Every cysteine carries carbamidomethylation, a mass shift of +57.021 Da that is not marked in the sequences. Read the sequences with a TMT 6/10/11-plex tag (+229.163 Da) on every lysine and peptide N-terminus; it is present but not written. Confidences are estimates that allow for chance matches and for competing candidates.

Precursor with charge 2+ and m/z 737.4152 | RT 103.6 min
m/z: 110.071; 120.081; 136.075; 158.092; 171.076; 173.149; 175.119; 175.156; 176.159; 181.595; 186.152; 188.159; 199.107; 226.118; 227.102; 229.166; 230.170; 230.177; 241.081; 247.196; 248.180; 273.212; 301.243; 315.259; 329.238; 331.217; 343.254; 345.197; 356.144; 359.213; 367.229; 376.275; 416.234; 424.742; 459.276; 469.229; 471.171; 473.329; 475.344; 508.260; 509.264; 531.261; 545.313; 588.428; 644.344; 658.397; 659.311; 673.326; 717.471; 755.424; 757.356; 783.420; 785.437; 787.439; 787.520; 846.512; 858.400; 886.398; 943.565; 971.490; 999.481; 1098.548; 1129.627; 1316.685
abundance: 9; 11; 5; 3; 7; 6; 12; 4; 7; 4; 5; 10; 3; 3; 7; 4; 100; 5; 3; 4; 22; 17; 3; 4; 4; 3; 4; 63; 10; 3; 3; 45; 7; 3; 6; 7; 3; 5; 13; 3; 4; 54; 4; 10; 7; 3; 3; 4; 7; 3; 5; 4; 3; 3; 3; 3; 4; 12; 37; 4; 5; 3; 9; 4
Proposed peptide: N(deam)ADPEELVK (confidence 0.99)
Share of listed intensity explained: 65%
Bond coverage: 8 of 8
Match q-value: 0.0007
Peaks accounted for:
376.275 → y1
475.344 → y2
588.428 → y3
717.471 → y4
846.512 → y5
943.565 → y6
1129.627 → y8
345.197 → b1
416.234 → b2
531.261 → b3
757.356 → b5
886.398 → b6
999.481 → b7
1098.548 → b8
858.400 → a6
971.490 → a7
199.107 → int. PE-CO
227.102 → int. PE
356.144 → int. PEE
469.229 → int. PEEL
471.171 → int. DPEE
230.170 → intact tag

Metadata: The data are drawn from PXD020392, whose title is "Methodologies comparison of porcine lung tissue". Taxon: Sus scrofa domesticus. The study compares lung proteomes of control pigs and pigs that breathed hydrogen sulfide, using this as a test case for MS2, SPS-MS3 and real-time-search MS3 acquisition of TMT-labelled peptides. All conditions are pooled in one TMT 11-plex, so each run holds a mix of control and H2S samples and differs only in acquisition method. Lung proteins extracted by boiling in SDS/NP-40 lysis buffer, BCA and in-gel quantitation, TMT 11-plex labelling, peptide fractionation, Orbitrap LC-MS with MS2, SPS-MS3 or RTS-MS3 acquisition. Sample details: material: lung tissue; tmt mix: control and hydrogen sulfide inhalation lung samples; fraction: fraction 4. Protease: trypsin. MS/MS on Orbitrap Fusion Lumos, fragmentation by HCD.